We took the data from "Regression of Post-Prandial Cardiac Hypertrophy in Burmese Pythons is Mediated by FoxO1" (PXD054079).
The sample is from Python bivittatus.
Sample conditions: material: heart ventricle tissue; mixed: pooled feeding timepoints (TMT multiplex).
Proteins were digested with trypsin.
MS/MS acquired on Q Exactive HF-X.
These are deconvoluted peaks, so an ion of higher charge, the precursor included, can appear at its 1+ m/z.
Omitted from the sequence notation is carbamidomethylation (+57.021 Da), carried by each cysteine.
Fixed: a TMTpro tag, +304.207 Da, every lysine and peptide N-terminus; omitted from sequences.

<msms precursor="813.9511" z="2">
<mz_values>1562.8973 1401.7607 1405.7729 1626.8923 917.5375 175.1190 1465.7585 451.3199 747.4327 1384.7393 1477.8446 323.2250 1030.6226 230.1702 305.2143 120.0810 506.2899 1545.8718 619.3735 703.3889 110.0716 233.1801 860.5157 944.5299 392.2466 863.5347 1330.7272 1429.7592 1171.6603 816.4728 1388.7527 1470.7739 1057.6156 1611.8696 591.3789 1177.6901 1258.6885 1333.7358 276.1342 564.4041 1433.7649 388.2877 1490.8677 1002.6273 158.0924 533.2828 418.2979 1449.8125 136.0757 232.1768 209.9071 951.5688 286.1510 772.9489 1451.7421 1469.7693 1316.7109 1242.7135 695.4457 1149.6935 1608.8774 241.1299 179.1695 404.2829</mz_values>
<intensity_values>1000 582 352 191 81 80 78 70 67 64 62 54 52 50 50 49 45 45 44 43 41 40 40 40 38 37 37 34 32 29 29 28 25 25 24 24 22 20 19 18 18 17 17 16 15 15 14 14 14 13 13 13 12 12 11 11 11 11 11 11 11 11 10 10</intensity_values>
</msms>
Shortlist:
* SNIQLGIFQM(ox)R, 0.90
PTMs: oxidation on M10
Chemical formula: C65[13C]7H120N18[15N]2O20S
Calculated mass: 1625.8884 Da
Precursor error: -0.5 ppm
Bonds covered: 9 of 10
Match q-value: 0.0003
Protein's organism: Python bivittatus
Measured neutral mass: 1625.888 Da
Residues whose order the peaks leave open: Q9-M10
Fragment ions: 1626.8923 -> parent, 917.5375 -> b6, 175.1190 -> y1, 747.4327 -> b4, 1030.6226 -> b7, 305.2143 -> whole tag, 120.0810 -> Imm-F, 506.2899 -> b2, 619.3735 -> b3, 703.3889 -> y6-64, 860.5157 -> b5, 944.5299 -> y8-64, 392.2466 -> b1, 1171.6603 -> y10-64, 816.4728 -> y7-64, 1057.6156 -> y9-64, 591.3789 -> a3, 1177.6901 -> b8, 1002.6273 -> a7, 158.0924 -> y1-17, 533.2828 -> y4-64, 1149.6935 -> a8